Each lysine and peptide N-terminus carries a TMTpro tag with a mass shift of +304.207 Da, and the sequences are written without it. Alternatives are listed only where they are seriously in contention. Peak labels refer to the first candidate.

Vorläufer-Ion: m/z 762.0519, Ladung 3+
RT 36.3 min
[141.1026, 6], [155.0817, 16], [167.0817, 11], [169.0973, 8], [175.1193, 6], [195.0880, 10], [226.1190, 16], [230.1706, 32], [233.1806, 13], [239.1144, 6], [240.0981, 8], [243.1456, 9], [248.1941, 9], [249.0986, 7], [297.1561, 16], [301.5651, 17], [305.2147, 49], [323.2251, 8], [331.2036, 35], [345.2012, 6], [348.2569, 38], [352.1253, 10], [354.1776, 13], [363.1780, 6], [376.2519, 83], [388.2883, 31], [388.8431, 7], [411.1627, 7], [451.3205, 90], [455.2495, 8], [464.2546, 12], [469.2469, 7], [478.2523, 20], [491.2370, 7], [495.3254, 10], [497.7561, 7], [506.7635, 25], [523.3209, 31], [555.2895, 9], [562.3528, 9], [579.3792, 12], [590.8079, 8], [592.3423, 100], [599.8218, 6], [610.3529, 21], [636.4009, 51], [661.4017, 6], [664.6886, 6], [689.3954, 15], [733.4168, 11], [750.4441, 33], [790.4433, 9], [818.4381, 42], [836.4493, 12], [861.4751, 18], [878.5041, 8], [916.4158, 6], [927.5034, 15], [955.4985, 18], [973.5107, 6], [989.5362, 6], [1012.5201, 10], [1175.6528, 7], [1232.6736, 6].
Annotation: y_1 +K at 451.32 | y_2 +Q at 579.38 | y_3 +G at 636.40 | y_4 +N at 750.44 | y_5 +Q at 878.50 | b_1 +A at 376.25 | b_2 +F at 523.32 | b_5 +S[Phospho]PE at 916.42 | y_2-NH3 at 562.35 | y_4-NH3 at 733.42 | y_5-NH3 at 861.48 | y_6-NH3 at 989.54 | b_3-H3PO4 at 592.34 | b_4-H3PO4 at 689.40 | b_5-H3PO4 at 818.44 | b_6-H3PO4 at 955.50 | b_6-H3PO4^2 at 478.25 | b_7-H3PO4 at 1012.52 | b_7-H3PO4^2 at 506.76 | b_8-H3PO4^2 at 555.29 | b_9-H3PO4^2 at 590.81 | a_1 at 348.26 | a_2 at 495.33 | internal-PA-CO at 141.10 | internal-GP at 155.08 | internal-PA at 169.10 | internal-HG at 195.09 | internal-GPA at 226.12 | internal-PAQ at 297.16 | internal-GPAQ at 354.18 | internal-HGPA at 363.18 | intact tag at 305.21
Sequence: AFS[Phospho]PEHGPAQQNGQK [near certain, 99%]
Modified residues: phosphorylation on S3 | Formula: C84[13C]14H153N24[15N]4O32P | Theoretical neutral mass: 2283.1294 Da | Error: +1.9 ppm | Intensity explained: 69% | Cleavages seen: 8 of 14 | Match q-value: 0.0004 | Protein: Protein shisa-9 (Shisa9, Q9CZN4) | Taxon: Mus musculus | Residues whose order the peaks leave open: S3-E5, H6-Q10

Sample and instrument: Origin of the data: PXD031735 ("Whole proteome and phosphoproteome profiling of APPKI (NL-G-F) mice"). Taxon: Mus musculus. Experimental condition: material: brain. Cleaved with trypsin. Recorded with HCD fragmentation (instrument: Q Exactive HF).